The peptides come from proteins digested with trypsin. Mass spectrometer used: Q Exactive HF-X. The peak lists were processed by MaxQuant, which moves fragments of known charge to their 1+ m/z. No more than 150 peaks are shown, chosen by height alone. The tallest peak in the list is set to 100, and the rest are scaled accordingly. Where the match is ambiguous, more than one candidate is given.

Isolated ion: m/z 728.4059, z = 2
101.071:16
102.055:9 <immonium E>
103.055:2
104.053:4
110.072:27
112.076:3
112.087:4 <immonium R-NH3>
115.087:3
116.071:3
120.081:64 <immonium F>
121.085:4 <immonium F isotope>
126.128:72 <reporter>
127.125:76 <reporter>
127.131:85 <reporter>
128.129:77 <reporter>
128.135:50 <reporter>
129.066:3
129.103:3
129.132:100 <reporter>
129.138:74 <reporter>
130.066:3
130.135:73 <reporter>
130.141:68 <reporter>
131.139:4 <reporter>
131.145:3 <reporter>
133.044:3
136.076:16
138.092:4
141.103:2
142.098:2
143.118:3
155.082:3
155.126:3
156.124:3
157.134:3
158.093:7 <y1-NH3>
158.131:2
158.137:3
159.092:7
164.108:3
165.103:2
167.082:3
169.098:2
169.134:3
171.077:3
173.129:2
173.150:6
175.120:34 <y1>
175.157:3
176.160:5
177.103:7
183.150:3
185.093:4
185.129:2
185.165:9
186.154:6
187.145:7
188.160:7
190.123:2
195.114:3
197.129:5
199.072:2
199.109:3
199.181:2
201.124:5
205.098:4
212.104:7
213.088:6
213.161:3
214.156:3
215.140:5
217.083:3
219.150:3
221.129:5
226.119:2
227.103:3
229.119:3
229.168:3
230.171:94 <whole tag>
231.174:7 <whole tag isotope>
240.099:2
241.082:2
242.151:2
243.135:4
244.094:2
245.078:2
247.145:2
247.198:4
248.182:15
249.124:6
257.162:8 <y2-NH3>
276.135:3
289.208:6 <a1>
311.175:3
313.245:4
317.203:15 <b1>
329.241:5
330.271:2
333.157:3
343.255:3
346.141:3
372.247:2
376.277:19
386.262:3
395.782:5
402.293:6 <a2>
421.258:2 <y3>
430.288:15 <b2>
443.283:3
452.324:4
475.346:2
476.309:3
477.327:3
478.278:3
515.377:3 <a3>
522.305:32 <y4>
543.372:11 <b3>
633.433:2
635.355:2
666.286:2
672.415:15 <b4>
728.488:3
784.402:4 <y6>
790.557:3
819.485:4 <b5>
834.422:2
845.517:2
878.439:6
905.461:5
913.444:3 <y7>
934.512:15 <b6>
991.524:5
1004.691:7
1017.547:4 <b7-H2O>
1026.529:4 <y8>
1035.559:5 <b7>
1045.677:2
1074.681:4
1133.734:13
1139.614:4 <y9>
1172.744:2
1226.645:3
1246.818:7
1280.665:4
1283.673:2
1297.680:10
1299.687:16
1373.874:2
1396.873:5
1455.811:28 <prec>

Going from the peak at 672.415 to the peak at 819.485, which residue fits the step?
Difference 147.070, in line with phenylalanine (F) (residue mass 147.068).

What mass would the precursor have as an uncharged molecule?
Neutral mass = 2 × (m/z − 1.00728) = 1454.797 Da.

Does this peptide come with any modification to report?
Yes, list a TMT 6/10/11-plex tag on the N-terminus.

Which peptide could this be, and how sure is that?
[+229.1629]-SLIEFDTFVR
Confidence in the match: 99%

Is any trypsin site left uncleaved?
No site was missed.